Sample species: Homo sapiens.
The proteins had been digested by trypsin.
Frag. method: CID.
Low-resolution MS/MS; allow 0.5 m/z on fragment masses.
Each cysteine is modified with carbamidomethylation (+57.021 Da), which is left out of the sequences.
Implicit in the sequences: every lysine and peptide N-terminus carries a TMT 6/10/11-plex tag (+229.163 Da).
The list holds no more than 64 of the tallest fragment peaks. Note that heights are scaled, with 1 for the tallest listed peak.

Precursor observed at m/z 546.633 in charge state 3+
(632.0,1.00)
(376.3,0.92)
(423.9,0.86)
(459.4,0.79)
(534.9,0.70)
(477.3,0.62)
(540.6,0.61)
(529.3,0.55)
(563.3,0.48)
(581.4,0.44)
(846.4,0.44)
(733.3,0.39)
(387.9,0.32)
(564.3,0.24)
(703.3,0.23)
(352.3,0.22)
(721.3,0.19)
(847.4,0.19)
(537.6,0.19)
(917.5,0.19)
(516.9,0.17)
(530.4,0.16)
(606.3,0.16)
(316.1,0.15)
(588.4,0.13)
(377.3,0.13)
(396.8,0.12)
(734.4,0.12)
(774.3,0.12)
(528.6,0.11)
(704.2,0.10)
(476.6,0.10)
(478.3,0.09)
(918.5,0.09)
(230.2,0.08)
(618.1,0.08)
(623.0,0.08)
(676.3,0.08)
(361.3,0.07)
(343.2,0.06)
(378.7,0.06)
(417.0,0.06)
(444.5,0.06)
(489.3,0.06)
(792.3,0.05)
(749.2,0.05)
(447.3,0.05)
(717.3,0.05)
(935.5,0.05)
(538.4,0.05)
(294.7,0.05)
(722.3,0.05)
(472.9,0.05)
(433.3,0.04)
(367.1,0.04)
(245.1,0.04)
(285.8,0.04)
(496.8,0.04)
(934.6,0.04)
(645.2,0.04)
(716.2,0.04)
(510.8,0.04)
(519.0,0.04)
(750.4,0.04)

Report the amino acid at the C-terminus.
Lysine, K.

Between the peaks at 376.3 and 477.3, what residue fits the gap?
Delta = 101.0; match: threonine (T) (residue mass 101.0).

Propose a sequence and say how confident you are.
SMDLGIADETK 0.99

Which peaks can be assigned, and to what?
- b10++, 632.0
- y1+, 376.3
- b6++, 423.9
- b7++, 459.4
- y2+, 477.3
- p-H2O+++, 540.6
- b3+, 563.3
- b9++, 581.4
- b6+, 846.4
- b5+, 733.3
- b3+ 13C, 564.3
- y4-H2O+, 703.3
- y4+, 721.3
- b6+ 13C, 847.4
- b7+, 917.5
- b8++, 516.9
- y3+, 606.3
- y3-H2O+, 588.4
- y1+ 13C, 377.3
- y5++, 396.8
- b5+ 13C, 734.4
- y4-H2O+ 13C, 704.2
- y2+ 13C, 478.3
- b7+ 13C, 918.5
- b4+, 676.3
- y4++, 361.3
- y5+, 792.3
- y4+ 13C, 722.3
- b5++, 367.1